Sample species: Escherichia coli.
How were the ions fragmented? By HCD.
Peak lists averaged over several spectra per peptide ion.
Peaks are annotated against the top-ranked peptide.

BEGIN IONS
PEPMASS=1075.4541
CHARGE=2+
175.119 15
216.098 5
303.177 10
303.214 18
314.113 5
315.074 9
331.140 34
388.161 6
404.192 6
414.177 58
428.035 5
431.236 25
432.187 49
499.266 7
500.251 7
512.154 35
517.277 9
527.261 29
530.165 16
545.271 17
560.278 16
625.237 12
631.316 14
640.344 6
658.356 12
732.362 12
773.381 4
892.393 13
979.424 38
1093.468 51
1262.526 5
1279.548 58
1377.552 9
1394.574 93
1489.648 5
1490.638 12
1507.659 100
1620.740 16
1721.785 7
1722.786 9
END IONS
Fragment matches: y1+ at 175.12 | y2+ at 303.18 | y3+ at 431.24 | y4+ at 560.28 | y5+ at 631.32 | y6+ at 732.36 | y7+ at 892.39 | y8+ at 979.42 | y9+ at 1093.47 | y10+ at 1279.55 | y11+ at 1394.57 | y12+ at 1507.66 | y13+ at 1620.74 | y14+ at 1721.79 | b2+ at 315.07 | b4+ at 530.17 | y10-NH3+ at 1262.53 | y11-NH3+ at 1377.55 | y12-H2O+ at 1489.65 | y12-NH3+ at 1490.64 | b3-H3PO4+ at 331.14 | b4-H3PO4+ at 432.19 | b4-H2O+ at 512.15 | b5-H3PO4+ at 545.27 | b5-H2O+ at 625.24 | b6-H3PO4+ at 658.36 | b7-H3PO4+ at 773.38 | internal NT at 216.10 | internal WNS at 388.16 | y14+ M+1 at 1722.79
Shortlist:
1. S[+79.9663]FNTIIDWNSC[+57.0215]TAEQQR: near certain
Protein match: Histidinol dehydrogenase (hisD, P06988)
Location: 2-18
Organism: Escherichia coli